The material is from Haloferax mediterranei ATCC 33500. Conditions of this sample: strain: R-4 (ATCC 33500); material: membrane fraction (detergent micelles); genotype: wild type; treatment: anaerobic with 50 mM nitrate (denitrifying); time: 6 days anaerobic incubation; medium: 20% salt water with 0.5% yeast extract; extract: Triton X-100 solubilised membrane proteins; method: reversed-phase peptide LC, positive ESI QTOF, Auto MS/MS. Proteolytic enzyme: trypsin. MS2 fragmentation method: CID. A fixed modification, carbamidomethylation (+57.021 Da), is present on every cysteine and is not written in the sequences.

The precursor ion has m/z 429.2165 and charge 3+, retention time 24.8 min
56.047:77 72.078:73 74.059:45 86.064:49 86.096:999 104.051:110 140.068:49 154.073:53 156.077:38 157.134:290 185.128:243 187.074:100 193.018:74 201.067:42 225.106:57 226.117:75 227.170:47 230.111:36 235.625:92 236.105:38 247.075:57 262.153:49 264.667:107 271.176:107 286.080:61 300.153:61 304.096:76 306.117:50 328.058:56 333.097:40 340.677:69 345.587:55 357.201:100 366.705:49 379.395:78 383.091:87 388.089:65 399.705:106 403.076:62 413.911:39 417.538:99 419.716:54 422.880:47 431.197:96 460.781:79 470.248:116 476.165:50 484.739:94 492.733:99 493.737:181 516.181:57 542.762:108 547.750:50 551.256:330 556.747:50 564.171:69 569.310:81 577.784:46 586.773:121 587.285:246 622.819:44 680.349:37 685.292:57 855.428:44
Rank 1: IADMGTQVHASR
Conf.: secure
Chemical formula: C52H88N18O18S
Mass error: +2.5 ppm
Intensity explained: 56%
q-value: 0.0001
From protein: Acyl-CoA dehydrogenase (caiA, I3R844)
Organism: Haloferax mediterranei
Observed mass: 1284.628 Da
Interpreted peaks: [(86.096, "immonium L/I"), (551.256, "y10++"), (157.134, "a2"), (185.128, "b2"), (493.737, "y9++"), (586.773, "y11++"), (470.248, "y4"), (104.051, "immonium M"), (399.705, "y7++"), (431.197, "b4"), (484.739, "y9-H2O++"), (235.625, "y4++"), (569.310, "y5"), (304.096, "internal-DMG"), (72.078, "immonium V"), (340.677, "y6-NH3++"), (300.153, "b3"), (247.075, "internal-DM"), (419.716, "y8-NH3++"), (547.750, "b11-NH3++"), (262.153, "y2"), (74.059, "immonium T"), (855.428, "y8"), (680.349, "y6-NH3"), (230.111, "internal-TQ")]